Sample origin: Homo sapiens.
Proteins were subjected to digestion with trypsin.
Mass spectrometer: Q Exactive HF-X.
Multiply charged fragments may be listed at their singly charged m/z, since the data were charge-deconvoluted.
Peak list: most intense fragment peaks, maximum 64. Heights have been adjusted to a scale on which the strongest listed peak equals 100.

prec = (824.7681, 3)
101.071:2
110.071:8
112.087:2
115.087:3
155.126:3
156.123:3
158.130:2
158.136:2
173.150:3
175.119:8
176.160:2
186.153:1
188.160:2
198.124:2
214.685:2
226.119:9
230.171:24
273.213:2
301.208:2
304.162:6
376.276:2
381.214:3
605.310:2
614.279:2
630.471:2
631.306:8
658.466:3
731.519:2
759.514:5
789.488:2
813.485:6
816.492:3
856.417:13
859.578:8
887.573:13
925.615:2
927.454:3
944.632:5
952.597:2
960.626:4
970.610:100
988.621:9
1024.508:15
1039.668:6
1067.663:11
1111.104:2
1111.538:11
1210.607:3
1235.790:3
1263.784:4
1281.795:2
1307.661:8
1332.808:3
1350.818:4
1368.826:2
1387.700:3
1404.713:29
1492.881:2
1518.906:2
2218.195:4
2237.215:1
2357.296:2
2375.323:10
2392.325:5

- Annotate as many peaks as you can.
  970.610 [b5-H3PO4], 1404.713 [y13], 230.171 [cleaved tag], 1024.508 [y9], 856.417 [y7], 887.573 [b4], 1067.663 [b6-H3PO4], 1111.538 [y10], 226.119 [internal PQ], 1307.661 [y12], 859.578 [a4], 175.119 [y1], 631.306 [y5], 304.162 [y2], 759.514 [b3], 1263.784 [b8-H3PO4], 1350.818 [b9-H3PO4], 1210.607 [y11], 658.466 [b2], 381.214 [internal PPVS], 927.454 [y8], 731.519 [a3], 614.279 [y5-NH3], 630.471 [a2], 101.071 [Q immonium], 112.087 [R-NH3 immonium], 273.213 [a1], 301.208 [b1], 198.124 [internal PQ-CO], 1518.906 [b11-H3PO4]

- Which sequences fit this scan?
  [TMT6plex]-AK[TMT6plex]TQT[Phospho]PPVSPAPQPTEER (confidence 99%)

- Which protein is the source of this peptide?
  Src substrate cortactin (CTTN, Q14247), residues 397 to 414.

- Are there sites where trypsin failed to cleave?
  The missed-cleavage count is 1, with no cut after K2.